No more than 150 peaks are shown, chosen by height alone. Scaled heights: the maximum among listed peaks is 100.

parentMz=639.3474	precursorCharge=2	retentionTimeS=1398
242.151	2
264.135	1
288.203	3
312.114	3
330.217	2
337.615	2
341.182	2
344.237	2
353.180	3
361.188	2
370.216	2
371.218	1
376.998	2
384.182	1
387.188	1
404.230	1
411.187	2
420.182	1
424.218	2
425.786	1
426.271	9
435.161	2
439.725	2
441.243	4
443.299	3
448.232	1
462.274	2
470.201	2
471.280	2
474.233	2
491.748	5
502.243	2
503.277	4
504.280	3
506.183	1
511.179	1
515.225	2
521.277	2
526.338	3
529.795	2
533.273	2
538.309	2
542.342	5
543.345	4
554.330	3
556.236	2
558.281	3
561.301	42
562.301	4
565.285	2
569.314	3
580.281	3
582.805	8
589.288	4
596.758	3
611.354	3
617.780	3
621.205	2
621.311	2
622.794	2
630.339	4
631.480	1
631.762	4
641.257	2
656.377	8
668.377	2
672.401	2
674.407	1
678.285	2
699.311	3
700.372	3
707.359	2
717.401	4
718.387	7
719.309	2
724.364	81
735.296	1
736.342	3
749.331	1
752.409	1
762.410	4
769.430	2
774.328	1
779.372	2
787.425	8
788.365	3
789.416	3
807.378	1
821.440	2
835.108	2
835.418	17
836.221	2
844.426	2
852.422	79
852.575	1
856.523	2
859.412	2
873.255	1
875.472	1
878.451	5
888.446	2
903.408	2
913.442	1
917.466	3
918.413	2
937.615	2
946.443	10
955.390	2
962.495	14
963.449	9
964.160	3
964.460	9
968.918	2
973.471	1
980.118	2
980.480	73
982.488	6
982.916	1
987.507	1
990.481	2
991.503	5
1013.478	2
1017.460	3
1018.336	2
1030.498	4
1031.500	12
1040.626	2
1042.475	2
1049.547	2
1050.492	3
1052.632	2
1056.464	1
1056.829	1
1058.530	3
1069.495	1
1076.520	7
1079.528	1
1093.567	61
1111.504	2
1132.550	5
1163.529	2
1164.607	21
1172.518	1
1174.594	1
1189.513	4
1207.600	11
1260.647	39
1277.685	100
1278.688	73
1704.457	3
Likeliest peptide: IALQQYGTDIR (99%)
Modifications: none
Chemical formula: C56H92N16O18
Theoretical neutral mass: 1276.6776 Da
Precursor error: +2.1 ppm
Intensity explained: 62%
Precursor neutral mass: 1276.680 Da
Assignments:
y2 +IR	288.203
y5 +GTD	561.301
y6 +Y	724.364
y7 +Q	852.422
y8 +Q	980.480
y9 +L	1093.567
y10 +A	1164.607
y10 2+	582.805
b4	426.271
b5 +Q	554.330
b6 +Y	717.401
b8 +GT	875.472
b9 +D	990.481
y8-NH3	963.449
b6-NH3	700.372
b9-NH3	973.471
a5	526.338
a9	962.495
prec-H2O 2+	630.339
prec	1277.685
internal-LQ	242.151
internal-GTDI	387.188
internal-ALQQ	441.243
internal-LQQY	533.273
y5 M+1	562.301
y8-NH3 M+1	964.460
prec M+1	1278.688

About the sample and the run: Material from Phytophthora nicotianae was analysed. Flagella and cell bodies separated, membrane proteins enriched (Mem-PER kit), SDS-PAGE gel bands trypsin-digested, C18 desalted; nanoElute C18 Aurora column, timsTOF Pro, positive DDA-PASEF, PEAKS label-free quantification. Sample details: material: zoospore cell body membrane fraction; time: zoospore stage; medium: V8 liquid medium, then 2% water agar for 7 days, zoospores released in water; extract: membrane-enriched (Mem-PER), SDS-PAGE gel band in-gel tryptic digest. Protein digestion was performed with trypsin. The experiment used timsTOF Pro as its mass spectrometer.